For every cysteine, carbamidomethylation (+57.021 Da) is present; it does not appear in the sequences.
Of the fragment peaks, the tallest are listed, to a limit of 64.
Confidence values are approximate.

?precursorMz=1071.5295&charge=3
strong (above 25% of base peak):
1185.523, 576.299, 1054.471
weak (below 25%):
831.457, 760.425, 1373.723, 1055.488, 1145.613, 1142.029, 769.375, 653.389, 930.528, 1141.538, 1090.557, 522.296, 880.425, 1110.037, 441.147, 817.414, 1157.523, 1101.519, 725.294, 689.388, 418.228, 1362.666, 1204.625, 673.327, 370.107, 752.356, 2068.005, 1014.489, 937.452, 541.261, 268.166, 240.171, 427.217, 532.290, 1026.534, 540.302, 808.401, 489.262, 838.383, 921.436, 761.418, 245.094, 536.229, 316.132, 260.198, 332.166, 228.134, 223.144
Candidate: (+43.01)-RSYSSSSGSLMPSLENLDLSQVAAISNDLK 30%
Precursor neutral mass: 3211.567 Da
Explained peaks: 260.198 -> y2, 489.262 -> y4, 576.299 -> y5, 689.388 -> y6, 760.425 -> y7, 831.457 -> y8, 930.528 -> y9, 1145.613 -> y11, 1373.723 -> y13, 1055.488 -> b10, 2068.005 -> b19, 1142.029 -> b21(2+), 1362.666 -> b26(2+), 316.132 -> int(MPS), 332.166 -> int(SLM), 427.217 -> int(PSLE), 541.261 -> int(PSLEN)

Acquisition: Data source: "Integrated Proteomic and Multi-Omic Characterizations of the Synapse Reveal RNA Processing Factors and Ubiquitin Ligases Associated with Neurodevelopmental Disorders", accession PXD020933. Species listed for the study: Homo sapiens and Mus musculus. Conditions of this sample: strain: hiPSC-derived induced neurons; material: induced neurons; time: 3 weeks; extract: postsynaptic density fraction. Proteins were digested with trypsin. The fragmentation method was HCD, and the measurements were made on Q Exactive.